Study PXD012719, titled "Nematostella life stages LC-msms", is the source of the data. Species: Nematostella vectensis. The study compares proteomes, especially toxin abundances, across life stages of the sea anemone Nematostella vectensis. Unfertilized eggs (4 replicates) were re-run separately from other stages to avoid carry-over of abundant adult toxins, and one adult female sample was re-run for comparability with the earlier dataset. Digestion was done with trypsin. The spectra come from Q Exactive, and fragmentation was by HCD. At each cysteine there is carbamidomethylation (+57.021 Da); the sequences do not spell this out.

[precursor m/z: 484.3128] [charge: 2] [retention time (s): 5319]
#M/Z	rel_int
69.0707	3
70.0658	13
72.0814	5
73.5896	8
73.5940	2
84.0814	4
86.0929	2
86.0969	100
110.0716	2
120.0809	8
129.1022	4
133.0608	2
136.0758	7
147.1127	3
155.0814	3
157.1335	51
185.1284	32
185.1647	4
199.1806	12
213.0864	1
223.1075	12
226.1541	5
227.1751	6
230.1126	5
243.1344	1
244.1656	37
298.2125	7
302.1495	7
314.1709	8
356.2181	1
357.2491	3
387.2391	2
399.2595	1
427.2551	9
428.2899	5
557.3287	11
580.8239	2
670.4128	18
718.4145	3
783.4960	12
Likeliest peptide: ALILEALPK, high
Theoretical neutral mass: 966.6114 Da
Intensity explained: 81%
Backbone bonds with an ion: 7 of 8
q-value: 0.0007
Measured neutral mass: 966.611 Da
Specificity: one end was not made by the enzyme
Residues the ladder does not order: A1-L2
Ion assignments:
- Imm-L/I, 86.0969
- a2+, 157.1335
- y2+, 244.1656
- b2+, 185.1284
- y6+, 670.4128
- Imm-P, 70.0658
- int(LI-CO), 199.1806
- y7+, 783.4960
- y5+, 557.3287
- int(ILEA), 427.2551
- int(LEA), 314.1709
- b3+, 298.2125
- int(LI), 227.1751
- y4+, 428.2899
- y2-H2O+, 226.1541
- Imm-K-NH3, 84.0814
- y1-H2O+, 129.1022
- y3+, 357.2491
- y1+, 147.1127
- int(ILE), 356.2181
- int(LE), 243.1344